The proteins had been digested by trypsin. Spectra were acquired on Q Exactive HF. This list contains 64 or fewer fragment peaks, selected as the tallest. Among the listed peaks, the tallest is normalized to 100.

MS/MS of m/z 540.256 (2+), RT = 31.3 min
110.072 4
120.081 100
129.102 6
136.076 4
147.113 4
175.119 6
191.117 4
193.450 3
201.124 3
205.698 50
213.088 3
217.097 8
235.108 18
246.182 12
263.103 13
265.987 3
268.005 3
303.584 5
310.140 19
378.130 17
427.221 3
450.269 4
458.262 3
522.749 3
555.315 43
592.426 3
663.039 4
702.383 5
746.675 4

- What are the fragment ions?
  147.113 y1 +K | 246.182 y2 +V | 458.262 y4 +PD | 555.315 y5 +P | 702.383 y6 +F | 263.103 b2 +FD | 378.130 b3 +D | 129.102 y1-18 | 235.108 a2 | 213.088 int. PD | 310.140 int. PPD | 120.081 immonium F

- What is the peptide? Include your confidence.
  FDDFPPDVK (99%)

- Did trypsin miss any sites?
  No, none.

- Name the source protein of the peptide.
  Iron (III) ABC transporter, ATP-binding protein (PF1774, Q8U043), residues 111 to 119 (shared; other genes: 1).